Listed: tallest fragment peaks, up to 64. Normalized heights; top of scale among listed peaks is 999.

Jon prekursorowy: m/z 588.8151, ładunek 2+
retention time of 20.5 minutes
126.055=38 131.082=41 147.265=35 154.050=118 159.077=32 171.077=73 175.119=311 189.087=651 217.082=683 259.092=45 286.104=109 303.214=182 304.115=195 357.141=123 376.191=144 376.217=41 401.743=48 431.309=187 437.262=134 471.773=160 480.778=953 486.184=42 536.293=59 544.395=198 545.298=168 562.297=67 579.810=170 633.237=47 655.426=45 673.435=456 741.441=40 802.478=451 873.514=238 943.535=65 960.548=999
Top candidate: SESAEELKKR [almost certain, 99%]
Molecular formula: C48H85N15O19
Theoretical neutral mass: 1175.6146 Da
Explained intensity: 92%
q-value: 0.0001
Protein match: Apolipoprotein L2 (APOL2, Q9BQE5)
Position in protein: 304-313
Protein's organism: Homo sapiens
Measured neutral mass: 1175.616 Da
Fragment matches: 131.082 [internal-SA-CO] | 159.077 [internal-SA] | 175.119 [y1] | 189.087 [a2] | 217.082 [b2] | 259.092 [internal-EE] | 286.104 [b3-H2O] | 303.214 [y2] | 304.115 [b3] | 357.141 [b4-H2O] | 401.743 [y6²⁺] | 431.309 [y3] | 437.262 [y7²⁺] | 471.773 [y8-H2O²⁺] | 480.778 [y8²⁺] | 486.184 [b5-H2O] | 536.293 [y9-H2O²⁺] | 544.395 [y4] | 545.298 [y9²⁺] | 579.810 [prec-H2O²⁺] | 633.237 [b6] | 655.426 [y5-H2O] | 673.435 [y5] | 802.478 [y6] | 873.514 [y7] | 960.548 [y8]

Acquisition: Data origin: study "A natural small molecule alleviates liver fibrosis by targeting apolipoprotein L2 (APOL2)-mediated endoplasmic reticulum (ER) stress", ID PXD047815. Derived from Homo sapiens. The sample: strain: LX-2; material: cell lysate; treatment: TGF-β1. Digested with trypsin. Instrument: Q Exactive; fragmentation: HCD.